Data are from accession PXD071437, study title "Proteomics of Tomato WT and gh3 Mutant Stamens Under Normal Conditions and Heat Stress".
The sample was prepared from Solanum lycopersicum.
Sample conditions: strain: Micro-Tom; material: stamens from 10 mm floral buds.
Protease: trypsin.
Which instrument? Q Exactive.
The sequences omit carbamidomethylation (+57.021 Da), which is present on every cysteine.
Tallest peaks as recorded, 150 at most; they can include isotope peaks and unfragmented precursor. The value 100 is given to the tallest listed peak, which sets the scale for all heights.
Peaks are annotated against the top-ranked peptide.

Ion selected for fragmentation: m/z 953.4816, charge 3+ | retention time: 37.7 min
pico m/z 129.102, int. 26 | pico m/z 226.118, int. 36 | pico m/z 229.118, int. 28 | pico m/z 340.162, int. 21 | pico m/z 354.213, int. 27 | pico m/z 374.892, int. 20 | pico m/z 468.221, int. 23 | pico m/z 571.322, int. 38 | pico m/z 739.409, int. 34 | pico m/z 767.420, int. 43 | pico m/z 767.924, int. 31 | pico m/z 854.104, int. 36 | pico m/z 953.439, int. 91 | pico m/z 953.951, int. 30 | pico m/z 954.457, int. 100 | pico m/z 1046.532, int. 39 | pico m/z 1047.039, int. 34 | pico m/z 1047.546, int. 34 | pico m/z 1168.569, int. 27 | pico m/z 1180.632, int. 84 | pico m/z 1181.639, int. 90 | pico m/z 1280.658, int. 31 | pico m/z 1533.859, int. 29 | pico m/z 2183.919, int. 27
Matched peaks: 571.32 is y5, 739.41 is y7 +PA, 1180.63 is y12, 1533.86 is y15 +PQK, 767.42 is y15(2+), 1046.53 is y21(2+), 229.12 is b2 +VE, 129.10 is y1-18, 226.12 is internal-PQ, 340.16 is internal-PQN, 354.21 is internal-PQK, 468.22 is internal-PQNQ, 767.92 is y15(2+) isotope, 1047.04 is y21(2+) isotope, 1047.55 is y21(2+) 2nd isotope, 1181.64 is y12 isotope
Best candidate: VEAPQNQGPTTSDPQKPTATAPAPNVNK
Confidence in the match: low
Observed mass: 2857.423 Da